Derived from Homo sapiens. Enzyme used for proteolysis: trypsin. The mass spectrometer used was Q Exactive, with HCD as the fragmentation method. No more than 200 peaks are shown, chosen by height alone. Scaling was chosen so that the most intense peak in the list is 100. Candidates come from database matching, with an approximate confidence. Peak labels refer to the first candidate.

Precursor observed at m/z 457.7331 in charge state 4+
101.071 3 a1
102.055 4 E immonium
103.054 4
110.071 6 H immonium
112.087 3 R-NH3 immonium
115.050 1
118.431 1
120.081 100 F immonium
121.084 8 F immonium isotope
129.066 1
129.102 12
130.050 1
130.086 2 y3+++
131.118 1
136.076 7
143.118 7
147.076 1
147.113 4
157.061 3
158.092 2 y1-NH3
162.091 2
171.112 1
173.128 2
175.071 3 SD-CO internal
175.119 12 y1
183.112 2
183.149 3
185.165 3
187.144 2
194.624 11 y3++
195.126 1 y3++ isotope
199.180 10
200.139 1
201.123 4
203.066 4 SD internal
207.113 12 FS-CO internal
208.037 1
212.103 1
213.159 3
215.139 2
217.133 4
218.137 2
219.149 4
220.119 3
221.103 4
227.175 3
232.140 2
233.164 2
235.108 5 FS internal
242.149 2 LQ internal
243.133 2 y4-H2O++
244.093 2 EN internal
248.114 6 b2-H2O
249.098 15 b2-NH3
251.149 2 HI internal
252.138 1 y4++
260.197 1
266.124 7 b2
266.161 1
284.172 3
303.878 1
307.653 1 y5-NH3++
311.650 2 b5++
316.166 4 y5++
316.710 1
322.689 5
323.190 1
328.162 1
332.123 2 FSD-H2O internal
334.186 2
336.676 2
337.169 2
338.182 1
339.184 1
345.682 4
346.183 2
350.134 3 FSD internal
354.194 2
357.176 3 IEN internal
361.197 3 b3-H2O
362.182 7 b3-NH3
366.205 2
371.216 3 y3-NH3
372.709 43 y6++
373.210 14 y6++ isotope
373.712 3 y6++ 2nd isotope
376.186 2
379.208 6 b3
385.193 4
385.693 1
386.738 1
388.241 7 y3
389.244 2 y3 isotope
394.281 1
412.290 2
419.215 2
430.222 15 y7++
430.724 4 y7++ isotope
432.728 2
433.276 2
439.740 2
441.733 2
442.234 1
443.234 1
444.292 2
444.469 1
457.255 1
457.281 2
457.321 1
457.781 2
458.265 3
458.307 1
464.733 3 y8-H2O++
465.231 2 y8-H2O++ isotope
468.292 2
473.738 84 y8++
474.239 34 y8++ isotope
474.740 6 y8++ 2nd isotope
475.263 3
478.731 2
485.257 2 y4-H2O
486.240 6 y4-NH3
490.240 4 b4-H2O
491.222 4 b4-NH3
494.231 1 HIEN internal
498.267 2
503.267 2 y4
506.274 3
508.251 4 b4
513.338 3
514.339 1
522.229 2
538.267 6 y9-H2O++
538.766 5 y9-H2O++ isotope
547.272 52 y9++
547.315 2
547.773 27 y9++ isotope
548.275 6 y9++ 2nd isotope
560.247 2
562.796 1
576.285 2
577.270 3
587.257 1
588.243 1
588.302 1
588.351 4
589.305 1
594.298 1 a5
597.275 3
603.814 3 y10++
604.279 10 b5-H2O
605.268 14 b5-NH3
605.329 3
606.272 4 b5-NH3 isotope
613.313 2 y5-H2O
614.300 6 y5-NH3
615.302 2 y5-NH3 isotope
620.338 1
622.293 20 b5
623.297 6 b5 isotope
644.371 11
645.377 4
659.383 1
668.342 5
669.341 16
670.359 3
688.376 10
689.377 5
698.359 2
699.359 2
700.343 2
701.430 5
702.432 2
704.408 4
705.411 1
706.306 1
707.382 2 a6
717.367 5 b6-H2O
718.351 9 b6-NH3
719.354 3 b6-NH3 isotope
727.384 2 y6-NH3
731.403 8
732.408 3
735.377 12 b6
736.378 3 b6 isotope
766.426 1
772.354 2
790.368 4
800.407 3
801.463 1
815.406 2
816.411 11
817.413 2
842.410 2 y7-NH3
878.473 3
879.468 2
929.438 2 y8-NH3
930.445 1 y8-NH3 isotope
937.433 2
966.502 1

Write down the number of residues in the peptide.
15 amino acid residues.

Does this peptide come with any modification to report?
No.

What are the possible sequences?
QHIENLFSDLQDGRR
Probability: 99%
Further peaks fit a co-eluting peptide: GLKLTFDSSFSPNTGKK (4+), giving y1 147.113, b2 171.112, b4 412.290, y4 433.276, b5 513.338, y5 547.315, y6 644.371, y7 731.403, y8 878.473